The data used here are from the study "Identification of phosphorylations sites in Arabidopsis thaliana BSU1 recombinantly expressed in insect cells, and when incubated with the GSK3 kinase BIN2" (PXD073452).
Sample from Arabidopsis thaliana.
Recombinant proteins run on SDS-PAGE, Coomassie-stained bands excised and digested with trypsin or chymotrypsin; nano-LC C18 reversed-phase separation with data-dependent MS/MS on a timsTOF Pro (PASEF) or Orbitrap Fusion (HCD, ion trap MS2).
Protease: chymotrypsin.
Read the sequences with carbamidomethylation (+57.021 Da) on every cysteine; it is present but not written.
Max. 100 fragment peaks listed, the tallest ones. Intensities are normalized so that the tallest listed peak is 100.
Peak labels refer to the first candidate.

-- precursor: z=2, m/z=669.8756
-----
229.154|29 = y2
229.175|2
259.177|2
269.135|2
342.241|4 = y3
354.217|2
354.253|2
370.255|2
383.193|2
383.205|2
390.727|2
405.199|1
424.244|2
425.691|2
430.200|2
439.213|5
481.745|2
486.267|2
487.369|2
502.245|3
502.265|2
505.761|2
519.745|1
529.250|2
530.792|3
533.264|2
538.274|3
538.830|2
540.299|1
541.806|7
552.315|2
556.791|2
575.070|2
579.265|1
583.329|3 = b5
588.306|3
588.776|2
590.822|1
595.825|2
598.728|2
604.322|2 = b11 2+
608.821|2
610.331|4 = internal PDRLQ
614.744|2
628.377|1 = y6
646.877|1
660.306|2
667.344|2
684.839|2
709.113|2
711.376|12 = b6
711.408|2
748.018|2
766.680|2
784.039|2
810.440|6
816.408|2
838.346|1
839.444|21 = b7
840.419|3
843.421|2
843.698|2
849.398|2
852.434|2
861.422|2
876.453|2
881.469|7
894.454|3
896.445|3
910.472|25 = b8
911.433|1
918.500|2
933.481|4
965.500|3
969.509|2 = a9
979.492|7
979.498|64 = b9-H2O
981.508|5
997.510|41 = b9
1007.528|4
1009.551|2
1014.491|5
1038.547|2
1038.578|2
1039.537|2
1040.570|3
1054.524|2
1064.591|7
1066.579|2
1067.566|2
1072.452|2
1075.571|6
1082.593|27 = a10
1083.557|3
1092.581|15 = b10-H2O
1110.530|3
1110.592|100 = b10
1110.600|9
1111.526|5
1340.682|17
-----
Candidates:
  TPDRLQQASLPL - 99%
Mods: none | Source protein: Chymotrypsinogen A (P00766) | Protein's organism: Bos taurus | Specificity: one end was not made by the enzyme | Order not shown by the fragments: T1-L5